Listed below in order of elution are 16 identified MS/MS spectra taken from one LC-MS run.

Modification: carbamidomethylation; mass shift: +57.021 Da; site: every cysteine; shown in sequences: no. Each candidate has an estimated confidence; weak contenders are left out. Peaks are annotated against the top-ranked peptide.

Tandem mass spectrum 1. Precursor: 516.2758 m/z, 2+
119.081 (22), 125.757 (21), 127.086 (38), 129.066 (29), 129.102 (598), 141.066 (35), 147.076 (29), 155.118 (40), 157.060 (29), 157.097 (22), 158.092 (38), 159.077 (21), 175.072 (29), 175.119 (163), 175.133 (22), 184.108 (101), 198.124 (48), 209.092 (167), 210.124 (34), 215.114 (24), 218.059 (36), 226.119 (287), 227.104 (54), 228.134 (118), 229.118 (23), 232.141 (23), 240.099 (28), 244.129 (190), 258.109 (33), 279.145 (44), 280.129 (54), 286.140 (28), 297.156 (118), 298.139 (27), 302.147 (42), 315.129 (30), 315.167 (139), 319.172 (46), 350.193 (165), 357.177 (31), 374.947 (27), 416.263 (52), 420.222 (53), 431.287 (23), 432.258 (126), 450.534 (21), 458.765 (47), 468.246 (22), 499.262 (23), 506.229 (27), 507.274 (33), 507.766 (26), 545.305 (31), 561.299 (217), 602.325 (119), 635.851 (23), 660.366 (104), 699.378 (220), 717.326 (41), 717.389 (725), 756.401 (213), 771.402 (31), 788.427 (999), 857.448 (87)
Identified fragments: 129.066 internal AG | 129.102 internal GV-CO | 157.097 internal GV | 158.092 y1-NH3 | 175.119 y1 | 215.114 y2-NH3 | 226.119 b2-H2O | 227.104 b2-NH3 | 228.134 internal AGV | 229.118 internal VE | 232.141 y2 | 244.129 b2 | 286.140 internal GVE | 297.156 b3-H2O | 298.139 b3-NH3 | 302.147 y3-NH3 | 315.167 b3 | 319.172 y3 | 350.193 y7-H2O++ | 357.177 internal AGVE | 432.258 y4 | 458.765 y9++ | 507.274 precursor-H2O++ | 507.766 precursor-NH3++ | 561.299 y5 | 660.366 y6 | 699.378 y7-H2O | 717.389 y7 | 771.402 y8-NH3 | 788.427 y8
Candidates, best first:
1. DKAGVELSGR | 0.99
Bond coverage: 9 of 9
Probably mixed in: SSTGPGEQLR (2+), giving 175.072 b2 | 416.263 y3 | 545.305 y4 | 602.325 y5 | 756.401 y7 | 857.448 y8

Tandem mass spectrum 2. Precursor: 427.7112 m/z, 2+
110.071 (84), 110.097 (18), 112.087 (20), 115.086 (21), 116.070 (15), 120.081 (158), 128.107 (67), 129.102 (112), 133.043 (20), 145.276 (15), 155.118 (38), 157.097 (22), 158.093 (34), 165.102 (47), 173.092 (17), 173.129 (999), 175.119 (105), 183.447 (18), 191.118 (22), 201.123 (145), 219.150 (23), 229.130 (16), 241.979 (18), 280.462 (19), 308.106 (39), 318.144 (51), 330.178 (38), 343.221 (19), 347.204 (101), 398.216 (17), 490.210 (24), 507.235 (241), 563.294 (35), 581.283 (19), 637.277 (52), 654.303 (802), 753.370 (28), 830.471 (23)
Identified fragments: 112.087 imm R-NH3 | 120.081 imm F | 133.043 imm C(cam) | 158.093 y1-NH3 | 173.092 internal TA | 173.129 a2 | 175.119 y1 | 201.123 b2 | 229.130 y2-NH3 | 308.106 internal FC | 330.178 b3-H2O | 347.204 y3 | 490.210 b4-H2O | 507.235 y4 | 637.277 y5-NH3 | 654.303 y5 | 753.370 y6
Candidates, best first:
1. TVFCTAR | 0.99
Bond coverage: 5 of 6 | Protein's organism: Homo sapiens

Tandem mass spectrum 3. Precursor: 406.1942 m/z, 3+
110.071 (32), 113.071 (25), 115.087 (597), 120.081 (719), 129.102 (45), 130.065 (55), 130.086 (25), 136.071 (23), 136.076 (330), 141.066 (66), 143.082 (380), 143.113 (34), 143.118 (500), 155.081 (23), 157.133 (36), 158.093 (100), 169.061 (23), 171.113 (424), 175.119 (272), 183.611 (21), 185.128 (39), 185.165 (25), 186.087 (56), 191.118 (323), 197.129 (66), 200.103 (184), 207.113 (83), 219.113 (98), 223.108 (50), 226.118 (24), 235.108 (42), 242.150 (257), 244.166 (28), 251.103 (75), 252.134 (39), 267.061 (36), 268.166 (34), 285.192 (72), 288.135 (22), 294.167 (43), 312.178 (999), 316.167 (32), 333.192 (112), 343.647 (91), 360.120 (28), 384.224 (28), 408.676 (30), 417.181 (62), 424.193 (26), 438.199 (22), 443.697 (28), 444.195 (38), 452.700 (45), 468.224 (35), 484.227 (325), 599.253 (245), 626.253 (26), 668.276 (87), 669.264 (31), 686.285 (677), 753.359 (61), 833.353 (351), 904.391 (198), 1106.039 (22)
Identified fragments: 110.071 imm H | 115.087 a2 | 120.081 imm F | 143.082 b2 | 143.118 internal GL-CO | 157.133 internal LA-CO | 158.093 y1-NH3 | 171.113 internal GL | 175.119 y1 | 185.128 internal LA | 191.118 internal AF-CO | 200.103 b3 | 207.113 internal FS-CO | 219.113 internal AF | 235.108 internal FS | 242.150 internal AGL | 294.167 y2-H2O | 312.178 y2 | 343.647 y6++ | 384.224 b5 | 417.181 y7++ | 443.697 y8-H2O++ | 452.700 y8++ | 484.227 y4 | 599.253 y5 | 668.276 y6-H2O | 669.264 y6-NH3 | 686.285 y6 | 833.353 y7 | 904.391 y8
Candidates, best first:
1. AAGLAFSDGDHR | 0.99
Bond coverage: 9 of 11

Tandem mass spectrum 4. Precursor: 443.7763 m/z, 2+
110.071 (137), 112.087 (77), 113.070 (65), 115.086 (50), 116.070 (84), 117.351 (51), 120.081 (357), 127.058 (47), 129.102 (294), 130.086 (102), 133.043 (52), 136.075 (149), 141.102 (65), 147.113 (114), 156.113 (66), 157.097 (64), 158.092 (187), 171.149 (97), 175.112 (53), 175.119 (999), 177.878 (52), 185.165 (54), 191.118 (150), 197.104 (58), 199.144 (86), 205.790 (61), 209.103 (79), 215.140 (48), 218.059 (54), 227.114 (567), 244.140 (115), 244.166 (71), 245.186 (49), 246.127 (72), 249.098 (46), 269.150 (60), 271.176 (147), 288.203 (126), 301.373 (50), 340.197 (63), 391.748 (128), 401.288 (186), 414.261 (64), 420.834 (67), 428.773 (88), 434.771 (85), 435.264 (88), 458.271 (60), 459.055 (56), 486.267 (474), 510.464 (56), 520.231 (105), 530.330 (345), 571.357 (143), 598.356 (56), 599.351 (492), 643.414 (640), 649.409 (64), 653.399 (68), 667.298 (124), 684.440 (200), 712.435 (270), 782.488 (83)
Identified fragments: 112.087 imm R-NH3 | 158.092 y1-NH3 | 175.119 y1 | 227.114 b2-NH3 | 244.140 b2 | 271.176 y2-NH3 | 288.203 y2 | 340.197 b3-NH3 | 391.748 y6-NH3++ | 401.288 y3 | 434.771 precursor-H2O++ | 435.264 precursor-NH3++ | 458.271 a4 | 486.267 b4 | 530.330 y4 | 571.357 a5 | 599.351 b5 | 643.414 y5 | 684.440 a6 | 712.435 b6 | 782.488 y6-NH3
Candidates, best first:
1. SRIEILR | 0.99
Bond coverage: 5 of 6

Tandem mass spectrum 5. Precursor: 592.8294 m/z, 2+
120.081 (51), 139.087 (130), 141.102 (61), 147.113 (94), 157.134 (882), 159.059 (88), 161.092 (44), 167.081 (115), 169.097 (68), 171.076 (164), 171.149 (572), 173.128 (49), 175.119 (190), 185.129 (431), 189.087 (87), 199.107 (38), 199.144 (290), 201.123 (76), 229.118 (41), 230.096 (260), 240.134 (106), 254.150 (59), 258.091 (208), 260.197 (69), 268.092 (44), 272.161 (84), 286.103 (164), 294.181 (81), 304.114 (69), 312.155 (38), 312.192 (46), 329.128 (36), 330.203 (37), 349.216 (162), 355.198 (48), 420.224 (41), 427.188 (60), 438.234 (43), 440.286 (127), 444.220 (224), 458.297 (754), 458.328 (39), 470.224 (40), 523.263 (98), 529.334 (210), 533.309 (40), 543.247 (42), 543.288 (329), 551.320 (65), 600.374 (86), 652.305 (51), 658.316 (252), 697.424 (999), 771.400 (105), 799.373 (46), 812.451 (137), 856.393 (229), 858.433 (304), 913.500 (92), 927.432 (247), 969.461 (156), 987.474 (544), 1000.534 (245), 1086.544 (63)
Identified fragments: 141.102 internal PA-CO | 147.113 y1 | 157.134 a2 | 161.092 internal ST-CO | 169.097 internal PA | 171.076 internal ST-H2O | 173.128 internal LS-CO | 185.129 b2 | 189.087 internal ST | 199.107 internal PT | 201.123 internal LS | 240.134 internal PAA | 254.150 b3-H2O | 260.197 y2 | 272.161 b3 | 286.103 internal STD-H2O | 294.181 internal PTL-H2O | 304.114 internal STD | 312.192 internal PTL | 349.216 y7++ | 355.198 b4-H2O | 438.234 internal PAAPT | 440.286 y4-H2O | 458.297 y4 | 470.224 b5-H2O | 529.334 y5 | 551.320 internal PAAPTL | 600.374 y6 | 697.424 y7 | 812.451 y8 | 913.500 y9 | 1000.534 y10
Candidates, best first:
1. ALSTDPAAPTLK | 0.99
Bond coverage: 9 of 11
Probably mixed in: VVESLDVGPDR (2+), giving 175.119 y1 | 199.144 b2 | 444.220 y4 | 543.288 y5 | 658.316 y6 | 771.400 y7 | 858.433 y8 | 987.474 y9 | 1086.544 y10

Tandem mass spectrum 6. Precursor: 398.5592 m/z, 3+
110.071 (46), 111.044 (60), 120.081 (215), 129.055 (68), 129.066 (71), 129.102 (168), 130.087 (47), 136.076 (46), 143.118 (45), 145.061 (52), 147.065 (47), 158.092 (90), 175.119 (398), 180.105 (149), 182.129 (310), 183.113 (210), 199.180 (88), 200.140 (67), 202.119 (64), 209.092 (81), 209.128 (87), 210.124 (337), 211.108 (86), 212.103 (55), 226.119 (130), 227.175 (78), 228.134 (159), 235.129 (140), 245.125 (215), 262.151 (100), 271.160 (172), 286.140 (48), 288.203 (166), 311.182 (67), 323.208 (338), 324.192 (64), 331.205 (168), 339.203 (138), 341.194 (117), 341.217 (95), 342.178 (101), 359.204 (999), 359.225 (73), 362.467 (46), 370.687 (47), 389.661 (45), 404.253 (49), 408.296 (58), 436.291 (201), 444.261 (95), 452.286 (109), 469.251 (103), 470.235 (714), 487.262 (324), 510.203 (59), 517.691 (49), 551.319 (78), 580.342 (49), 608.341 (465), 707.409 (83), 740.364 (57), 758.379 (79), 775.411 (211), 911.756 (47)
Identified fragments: 158.092 y1-NH3 | 175.119 y1 | 180.105 y3++ | 183.113 a2 | 199.180 internal LL-CO | 200.140 internal LN-CO | 211.108 b2 | 226.119 internal QP | 227.175 internal LL | 228.134 internal LN | 235.129 y4-H2O++ | 245.125 y2-NH3 | 262.151 y2 | 324.192 b3 | 341.194 y3-H2O | 341.217 internal LLN | 342.178 y3-NH3 | 359.204 y3 | 370.687 y7-NH3++ | 469.251 y4-H2O | 470.235 y4-NH3 | 487.262 y4 | 551.319 b5 | 580.342 a6 | 608.341 b6 | 707.409 b7 | 740.364 y7-NH3
Candidates, best first:
1. [-17.0265]-QVLLNGVQPSR | 0.99
Bond coverage: 8 of 10 | Protein's organism: Bos taurus

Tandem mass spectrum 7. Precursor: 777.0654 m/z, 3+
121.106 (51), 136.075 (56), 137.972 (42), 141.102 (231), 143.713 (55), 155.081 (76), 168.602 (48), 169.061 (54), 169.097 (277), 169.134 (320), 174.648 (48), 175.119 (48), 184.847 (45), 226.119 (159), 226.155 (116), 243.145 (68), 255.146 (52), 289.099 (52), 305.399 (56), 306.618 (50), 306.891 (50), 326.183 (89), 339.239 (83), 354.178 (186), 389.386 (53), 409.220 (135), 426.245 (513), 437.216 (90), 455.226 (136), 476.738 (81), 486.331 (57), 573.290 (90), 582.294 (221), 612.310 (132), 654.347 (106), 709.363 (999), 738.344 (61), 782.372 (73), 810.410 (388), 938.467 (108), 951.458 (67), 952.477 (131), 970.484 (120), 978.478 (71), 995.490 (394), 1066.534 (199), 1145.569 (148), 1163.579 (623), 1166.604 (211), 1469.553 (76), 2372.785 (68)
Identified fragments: 141.102 internal PA-CO | 155.081 internal GP | 169.097 internal PA | 175.119 y1 | 226.119 internal PAG | 255.146 y2-NH3 | 354.178 internal PAGQ | 409.220 y4-NH3 | 426.245 y4 | 455.226 internal PAGQT | 573.290 y12-H2O++ | 582.294 y12++ | 612.310 y6 | 654.347 b7 | 709.363 y7 | 810.410 y8 | 938.467 y9 | 952.477 b11-H2O | 970.484 b11 | 995.490 y10 | 1066.534 y11 | 1145.569 y12-H2O | 1163.579 y12 | 1166.604 b13
Candidates, best first:
1. LGPVSAEGTTGPVPAGQTPGEPGPR | 0.90
Bond coverage: 11 of 24

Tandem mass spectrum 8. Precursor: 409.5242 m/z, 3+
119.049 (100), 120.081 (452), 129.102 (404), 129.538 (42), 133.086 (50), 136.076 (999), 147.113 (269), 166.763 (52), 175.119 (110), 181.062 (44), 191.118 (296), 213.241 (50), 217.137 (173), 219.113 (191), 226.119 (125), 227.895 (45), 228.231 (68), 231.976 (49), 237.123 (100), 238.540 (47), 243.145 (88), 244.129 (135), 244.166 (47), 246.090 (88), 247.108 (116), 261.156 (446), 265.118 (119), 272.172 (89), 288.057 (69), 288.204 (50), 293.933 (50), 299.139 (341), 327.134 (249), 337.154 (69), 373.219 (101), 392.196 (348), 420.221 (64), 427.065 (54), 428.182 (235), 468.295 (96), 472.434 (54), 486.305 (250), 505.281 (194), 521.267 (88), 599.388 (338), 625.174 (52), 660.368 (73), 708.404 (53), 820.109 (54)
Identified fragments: 129.102 y1-H2O | 136.076 imm Y | 147.113 y1 | 237.123 internal YT-CO | 243.145 y2-H2O | 244.129 y2-NH3 | 246.090 internal MN | 247.108 internal YT-H2O | 261.156 y2 | 265.118 internal YT | 299.139 a2 | 327.134 b2 | 392.196 y3 | 428.182 b3 | 505.281 y4
Candidates, best first:
1. YYTYMIMNK | 0.99
Bond coverage: 6 of 8 | Protein's organism: Bos taurus

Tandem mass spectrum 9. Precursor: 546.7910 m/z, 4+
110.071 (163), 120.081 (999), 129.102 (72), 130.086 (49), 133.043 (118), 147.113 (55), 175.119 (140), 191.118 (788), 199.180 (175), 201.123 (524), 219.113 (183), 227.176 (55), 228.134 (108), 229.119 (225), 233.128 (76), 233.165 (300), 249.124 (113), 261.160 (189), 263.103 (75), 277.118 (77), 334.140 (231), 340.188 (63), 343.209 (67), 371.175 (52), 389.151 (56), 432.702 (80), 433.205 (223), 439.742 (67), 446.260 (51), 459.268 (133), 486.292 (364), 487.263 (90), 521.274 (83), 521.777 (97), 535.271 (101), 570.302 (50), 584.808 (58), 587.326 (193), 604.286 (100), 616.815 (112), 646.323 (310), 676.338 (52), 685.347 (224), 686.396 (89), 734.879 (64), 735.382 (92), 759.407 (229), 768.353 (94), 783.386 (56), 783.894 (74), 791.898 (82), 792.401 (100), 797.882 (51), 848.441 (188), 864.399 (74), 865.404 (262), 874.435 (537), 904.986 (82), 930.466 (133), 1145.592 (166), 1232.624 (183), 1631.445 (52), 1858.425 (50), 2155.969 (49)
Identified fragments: 110.071 imm H | 120.081 imm F | 175.119 y1 | 201.123 a2 | 229.119 b2 | 459.268 y4 | 521.274 y9-NH3++ | 521.777 y9-NH3++ isotope | 570.302 y5-NH3 | 587.326 y5 | 616.815 y11++ | 676.338 y12-H2O++ | 686.396 y6 | 734.879 y13++ | 735.382 y13++ isotope | 783.386 y14-NH3++ | 783.894 y14-NH3++ isotope | 791.898 y14++ | 792.401 y14++ isotope | 848.441 y15++ | 904.986 y16++ | 930.466 y8 | 1145.592 y10 | 1232.624 y11
Candidates, best first:
1. VEFLLNVHSSKDEVQNAVR | 0.99
Bond coverage: 12 of 18
Probably mixed in: AFDICPLEK (2+), giving 147.113 y1 | 219.113 b2 | 334.140 b3 | 486.292 y4 | 646.323 y5 | 759.407 y6 | 874.435 y7

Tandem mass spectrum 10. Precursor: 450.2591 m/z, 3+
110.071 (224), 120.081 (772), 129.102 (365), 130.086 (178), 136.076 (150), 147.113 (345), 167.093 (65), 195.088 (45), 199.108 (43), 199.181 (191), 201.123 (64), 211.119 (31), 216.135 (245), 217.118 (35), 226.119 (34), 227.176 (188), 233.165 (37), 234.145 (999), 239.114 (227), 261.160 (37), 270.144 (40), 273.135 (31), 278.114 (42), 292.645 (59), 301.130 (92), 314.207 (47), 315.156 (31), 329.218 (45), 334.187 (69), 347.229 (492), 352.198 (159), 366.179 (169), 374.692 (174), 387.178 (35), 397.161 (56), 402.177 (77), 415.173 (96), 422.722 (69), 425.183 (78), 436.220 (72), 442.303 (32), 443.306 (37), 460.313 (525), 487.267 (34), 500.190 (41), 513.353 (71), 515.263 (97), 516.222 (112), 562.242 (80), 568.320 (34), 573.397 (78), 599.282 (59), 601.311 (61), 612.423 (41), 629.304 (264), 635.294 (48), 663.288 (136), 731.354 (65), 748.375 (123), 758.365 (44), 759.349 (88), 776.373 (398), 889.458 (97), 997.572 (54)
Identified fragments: 110.071 imm H | 120.081 imm F | 129.102 y1-H2O | 130.086 y1-NH3 | 136.076 imm Y | 147.113 y1 | 199.181 internal LI-CO | 201.123 internal LS | 211.119 internal TH-CO | 216.135 y2-H2O | 217.118 y2-NH3 | 227.176 internal LI | 233.165 internal FL-CO | 234.145 y2 | 239.114 internal TH | 261.160 internal FL | 273.135 internal HY-CO | 278.114 internal YN | 301.130 internal HY | 314.207 internal ILS | 315.156 b5++ | 329.218 y3-H2O | 334.187 b3-H2O | 347.229 y3 | 352.198 b3 | 402.177 internal THY | 415.173 internal HYN | 425.183 internal YNF | 442.303 y4-H2O | 460.313 y4 | 487.267 a4 | 515.263 b4 | 516.222 internal THYN | 562.242 internal HYNF | 573.397 y5 | 601.311 a5 | 629.304 b5 | 748.375 a6 | 758.365 b6-H2O | 759.349 b6-NH3 | 776.373 b6 | 889.458 b7 | 997.572 y8
Candidates, best first:
1. ITHYNFLILSK | 0.99
Bond coverage: 8 of 10

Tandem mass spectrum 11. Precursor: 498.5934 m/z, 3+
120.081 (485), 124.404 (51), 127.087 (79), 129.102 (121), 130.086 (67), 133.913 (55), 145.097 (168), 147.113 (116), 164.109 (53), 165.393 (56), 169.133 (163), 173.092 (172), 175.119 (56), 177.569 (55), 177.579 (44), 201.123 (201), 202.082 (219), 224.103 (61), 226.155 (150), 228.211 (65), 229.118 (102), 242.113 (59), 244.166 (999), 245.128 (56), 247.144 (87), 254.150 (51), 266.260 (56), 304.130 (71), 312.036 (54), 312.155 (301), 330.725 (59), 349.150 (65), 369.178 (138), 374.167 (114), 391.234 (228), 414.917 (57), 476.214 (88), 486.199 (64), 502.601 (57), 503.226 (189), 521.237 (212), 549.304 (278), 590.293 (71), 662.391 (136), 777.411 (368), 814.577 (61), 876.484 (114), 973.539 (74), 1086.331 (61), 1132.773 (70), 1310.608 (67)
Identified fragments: 120.081 imm F | 129.102 y1-H2O | 130.086 y1-NH3 | 145.097 a2 | 147.113 y1 | 173.092 b2 | 201.123 internal LS | 202.082 internal SN | 226.155 y2-H2O | 229.118 internal DL | 242.113 b3-H2O | 244.166 y2 | 245.128 internal FP | 312.155 internal PVD | 349.150 internal SNF | 374.167 b4 | 391.234 y3 | 503.226 b5-H2O | 521.237 b5 | 549.304 y5 | 662.391 y6 | 777.411 y7 | 876.484 y8 | 973.539 y9
Candidates, best first:
1. ATSNFPVDLSAFPK | 0.99
Bond coverage: 10 of 13

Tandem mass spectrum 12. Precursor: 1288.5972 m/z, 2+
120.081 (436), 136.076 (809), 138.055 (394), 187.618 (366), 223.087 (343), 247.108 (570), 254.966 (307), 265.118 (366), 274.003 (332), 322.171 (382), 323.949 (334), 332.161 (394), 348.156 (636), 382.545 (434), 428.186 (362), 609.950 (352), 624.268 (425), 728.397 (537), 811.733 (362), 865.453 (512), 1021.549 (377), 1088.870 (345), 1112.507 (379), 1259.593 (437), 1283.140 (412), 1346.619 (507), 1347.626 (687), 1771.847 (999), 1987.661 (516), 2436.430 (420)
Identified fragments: 120.081 imm F | 136.076 imm Y | 247.108 b2-H2O | 265.118 b2 | 348.156 b3-H2O | 624.268 b5-H2O | 728.397 y6 | 865.453 y7 | 1259.593 y10 | 1346.619 y11 | 1347.626 y11 isotope | 1771.847 y15
Candidates, best first:
1. YTTFEYPNTISFSCHTGFYLK | 0.90
Bond coverage: 6 of 20

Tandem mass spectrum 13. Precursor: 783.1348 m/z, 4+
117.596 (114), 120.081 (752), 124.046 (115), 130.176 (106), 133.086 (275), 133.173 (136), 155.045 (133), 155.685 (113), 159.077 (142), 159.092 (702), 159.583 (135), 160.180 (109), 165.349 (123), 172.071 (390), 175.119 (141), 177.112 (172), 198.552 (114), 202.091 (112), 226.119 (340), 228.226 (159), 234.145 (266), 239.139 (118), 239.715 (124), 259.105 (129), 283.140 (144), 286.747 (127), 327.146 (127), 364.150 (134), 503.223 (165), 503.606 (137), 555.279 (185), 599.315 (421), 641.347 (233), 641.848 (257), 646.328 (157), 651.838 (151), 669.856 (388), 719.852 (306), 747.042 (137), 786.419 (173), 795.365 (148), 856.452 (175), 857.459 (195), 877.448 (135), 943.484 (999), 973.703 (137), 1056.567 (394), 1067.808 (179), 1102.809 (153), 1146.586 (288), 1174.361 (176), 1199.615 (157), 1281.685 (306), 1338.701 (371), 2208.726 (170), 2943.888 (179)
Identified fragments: 120.081 imm F | 155.045 b2-NH3 | 159.077 internal AS | 159.092 imm W | 172.071 b2 | 226.119 internal PQ | 234.145 y2 | 259.105 b3 | 283.140 internal GPQ | 364.150 internal TFD | 555.279 internal PASEGL | 599.315 y5 | 641.347 y12++ | 641.848 y12++ isotope | 669.856 y13++ | 795.365 b9-H2O | 856.452 y8 | 943.484 y9 | 1056.567 y10 | 1281.685 y12 | 1338.701 y13
Candidates, best first:
1. GNSPASEGLLTFDASSAWGPQISASVHLDSK | 0.90
Bond coverage: 9 of 30

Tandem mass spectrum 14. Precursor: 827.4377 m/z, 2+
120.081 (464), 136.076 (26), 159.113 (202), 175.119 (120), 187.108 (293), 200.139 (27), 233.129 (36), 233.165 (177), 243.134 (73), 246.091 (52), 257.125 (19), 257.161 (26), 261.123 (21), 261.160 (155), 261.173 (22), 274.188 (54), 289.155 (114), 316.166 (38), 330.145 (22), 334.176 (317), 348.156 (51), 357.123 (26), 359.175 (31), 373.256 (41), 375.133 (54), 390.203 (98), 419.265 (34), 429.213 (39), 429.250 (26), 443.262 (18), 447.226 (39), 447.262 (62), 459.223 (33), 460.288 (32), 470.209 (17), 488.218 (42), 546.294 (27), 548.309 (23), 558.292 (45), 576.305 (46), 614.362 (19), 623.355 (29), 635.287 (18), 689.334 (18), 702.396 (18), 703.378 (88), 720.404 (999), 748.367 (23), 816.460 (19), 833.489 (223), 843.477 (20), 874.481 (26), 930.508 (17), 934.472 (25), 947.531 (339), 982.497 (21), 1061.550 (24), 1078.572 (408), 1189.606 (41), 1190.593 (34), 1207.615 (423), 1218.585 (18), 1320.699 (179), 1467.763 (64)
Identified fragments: 120.081 imm F | 136.076 imm Y | 159.113 a2 | 175.119 y1 | 187.108 b2 | 233.129 internal PY-CO | 233.165 internal FL-CO | 243.134 internal LE | 246.091 internal MN | 257.161 y2-NH3 | 261.123 internal PY | 261.160 internal FL | 274.188 y2 | 316.166 b3-H2O | 330.145 internal PYS-H2O | 334.176 b3 | 348.156 internal PYS | 357.123 internal EMN-H2O | 359.175 internal MNI | 373.256 y3 | 375.133 internal EMN | 390.203 internal FLE | 419.265 a4 | 429.250 b4-H2O | 443.262 y4-NH3 | 447.226 internal PYSV | 447.262 b4 | 460.288 y4 | 488.218 internal LEMN | 546.294 internal PYSVV | 548.309 a5 | 558.292 b5-H2O | 576.305 b5 | 623.355 y5 | 689.334 b6-H2O | 702.396 y6-H2O | 703.378 y6-NH3 | 720.404 y6 | 816.460 y7-NH3 | 833.489 y7 | 930.508 y8-NH3 | 934.472 b8 | 947.531 y8 | 1061.550 y9-NH3 | 1078.572 y9 | 1189.606 y10-H2O | 1190.593 y10-NH3 | 1207.615 y10 | 1320.699 y11 | 1467.763 y12
Candidates, best first:
1. SVFLEMNIPYSVVR | 0.99
Bond coverage: 12 of 13

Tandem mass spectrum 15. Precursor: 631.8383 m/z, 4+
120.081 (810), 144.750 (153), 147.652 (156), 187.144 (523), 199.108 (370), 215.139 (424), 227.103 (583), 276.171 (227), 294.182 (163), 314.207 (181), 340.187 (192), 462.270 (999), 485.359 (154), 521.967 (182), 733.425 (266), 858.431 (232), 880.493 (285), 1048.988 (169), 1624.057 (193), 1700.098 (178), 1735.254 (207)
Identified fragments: 120.081 imm F | 187.144 a2 | 199.108 internal PE-CO | 215.139 b2 | 227.103 internal PE | 276.171 y2-H2O | 294.182 y2 | 314.207 b3 | 340.187 internal PEI | 462.270 y4 | 733.425 y7 | 858.431 b8-H2O | 880.493 y8
Candidates, best first:
1. TLVEQGFTVPEIQTTFGTIPAFK | 0.90
Bond coverage: 6 of 22

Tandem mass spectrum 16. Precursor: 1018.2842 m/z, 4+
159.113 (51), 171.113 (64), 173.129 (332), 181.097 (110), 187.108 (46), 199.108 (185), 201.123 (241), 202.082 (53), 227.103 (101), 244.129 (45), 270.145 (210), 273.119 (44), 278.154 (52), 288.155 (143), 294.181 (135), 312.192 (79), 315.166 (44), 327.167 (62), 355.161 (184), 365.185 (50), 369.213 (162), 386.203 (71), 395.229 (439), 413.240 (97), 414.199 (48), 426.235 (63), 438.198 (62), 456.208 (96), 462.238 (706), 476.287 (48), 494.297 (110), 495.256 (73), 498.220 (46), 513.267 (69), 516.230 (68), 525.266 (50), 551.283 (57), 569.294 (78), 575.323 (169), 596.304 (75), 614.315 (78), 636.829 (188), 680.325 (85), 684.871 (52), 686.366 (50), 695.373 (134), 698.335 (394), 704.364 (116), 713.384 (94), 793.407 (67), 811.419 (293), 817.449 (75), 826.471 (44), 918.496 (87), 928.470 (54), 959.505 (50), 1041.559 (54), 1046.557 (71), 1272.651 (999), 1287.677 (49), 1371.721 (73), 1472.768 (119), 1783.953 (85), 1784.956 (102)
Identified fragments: 159.113 internal SV-CO | 171.113 internal VA | 173.129 a2 | 181.097 internal PT-H2O | 187.108 internal SV | 199.108 internal PT | 201.123 b2 | 202.082 internal SN | 227.103 internal PE | 244.129 internal SVG | 270.145 b3-H2O | 273.119 internal ASN | 278.154 y2 | 288.155 b3 | 294.181 internal LPT-H2O | 312.192 internal LPT | 315.166 internal NTV | 355.161 internal PEQ | 365.185 y3 | 369.213 b4-H2O | 386.203 internal NTVA | 413.240 internal PTIT | 414.199 internal NIAD | 426.235 b5-H2O | 456.208 internal PEQT | 462.238 y4 | 513.267 b6-H2O | 569.294 internal PEQTL | 575.323 y5 | 614.315 b7-H2O | 636.829 y11++ | 686.366 y12++ | 698.335 internal PEQTLE | 704.364 y6 | 713.384 b8-H2O | 817.449 y7 | 826.471 b9-H2O | 918.496 y8 | 959.505 b10 | 1046.557 y9 | 1272.651 y11 | 1287.677 b13 | 1371.721 y12 | 1472.768 y13 | 1783.953 y16 | 1784.956 y16 isotope
Candidates, best first:
1. SISVGSTVLDLNTVASNIADSELPTITVPEQTLEIPSMK | 0.90
Bond coverage: 16 of 38

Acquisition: Digestion was done with trypsin. Acquisition instrument: Q Exactive.